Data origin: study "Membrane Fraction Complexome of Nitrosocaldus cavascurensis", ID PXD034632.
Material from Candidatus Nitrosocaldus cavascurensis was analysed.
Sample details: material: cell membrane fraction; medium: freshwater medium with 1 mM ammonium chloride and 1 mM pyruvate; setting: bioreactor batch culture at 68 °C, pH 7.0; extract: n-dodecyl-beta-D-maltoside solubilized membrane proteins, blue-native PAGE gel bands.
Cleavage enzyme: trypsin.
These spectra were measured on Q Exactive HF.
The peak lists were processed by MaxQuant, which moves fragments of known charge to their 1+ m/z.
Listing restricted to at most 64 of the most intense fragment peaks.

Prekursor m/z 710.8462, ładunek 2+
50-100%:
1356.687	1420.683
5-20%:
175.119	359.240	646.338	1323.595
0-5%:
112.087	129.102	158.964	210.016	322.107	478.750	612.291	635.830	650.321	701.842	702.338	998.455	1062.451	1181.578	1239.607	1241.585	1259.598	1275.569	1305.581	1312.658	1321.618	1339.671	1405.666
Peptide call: SALEM[+15.9949]NREDLAR
Chance of being right: 0.60
Not ruled out: something unlisted (prob. 0.40)
Precursor neutral mass: 1419.678 Da
Peak annotations: y1+ 175.119 | y3+ 359.240 | b9+ 1062.451 | b9-CH4SO+ 998.455 | parent-H2O++ 701.842 | parent-NH3++ 702.338 | parent+ 1420.683 | imm. R-NH3 112.087